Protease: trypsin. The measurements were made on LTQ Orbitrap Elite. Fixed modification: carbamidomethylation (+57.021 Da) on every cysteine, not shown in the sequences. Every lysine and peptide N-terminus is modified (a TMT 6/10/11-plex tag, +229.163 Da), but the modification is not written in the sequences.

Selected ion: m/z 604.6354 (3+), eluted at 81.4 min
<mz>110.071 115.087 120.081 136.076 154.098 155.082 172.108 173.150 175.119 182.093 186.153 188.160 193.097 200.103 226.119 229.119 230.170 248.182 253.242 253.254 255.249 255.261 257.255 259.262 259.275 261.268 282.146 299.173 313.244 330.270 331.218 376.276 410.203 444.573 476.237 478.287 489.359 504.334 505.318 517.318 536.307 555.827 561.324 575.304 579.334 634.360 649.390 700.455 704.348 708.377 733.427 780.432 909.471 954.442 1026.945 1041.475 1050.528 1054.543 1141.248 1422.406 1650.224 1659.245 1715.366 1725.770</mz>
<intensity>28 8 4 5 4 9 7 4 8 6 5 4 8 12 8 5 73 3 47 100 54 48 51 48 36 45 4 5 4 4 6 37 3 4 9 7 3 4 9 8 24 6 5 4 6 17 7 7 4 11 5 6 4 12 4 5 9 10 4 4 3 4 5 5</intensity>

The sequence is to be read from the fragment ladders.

Taking the precursor at m/z 604.6354 with its charge of 3+, we get a neutral mass of 1810.884 Da.

y-ion ladder, read starting at the C-terminus, from H2O plus a proton (19.018):
y1 376.276: +357.258 = K(+229.16)
y2 505.318: +129.042 = E
y3 634.360: +129.042 = E
The whole peptide (MH+) lies 1177.53 above the last y ion, matching a gap that this step does not resolve

b series, N-terminal end first, starting from the mass of a proton (1.007):
b1 331.218: +330.211 = T with the terminal +229.16
b2 478.287: +147.069 = F
b3 579.334: +101.047 = T
b4 708.377: +129.043 = E
b6 954.442: +246.065 = a gap that may be D + M (this step gives no order)
b7 1041.475: +87.033 = S

The complement of y 634.360 lies 137.06 from b 1041.475: H

Result: TFTE[gap 246.065]SHEEK, incomplete where a mass is shown.

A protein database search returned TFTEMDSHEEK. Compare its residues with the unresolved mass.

- MD: calculated 246.067, observed 246.065
Its calculated mass is 1810.881 Da, and the precursor gives 1810.884.

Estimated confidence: 99%
Annotated peaks:
  110.071 immonium H
  120.081 immonium F
  230.170 cleaved tag
  331.218 b1
  376.276 y1
  478.287 b2
  505.318 y2
  561.324 b3-H2O
  579.334 b3
  634.360 y3
  708.377 b4
  954.442 b6
  1041.475 b7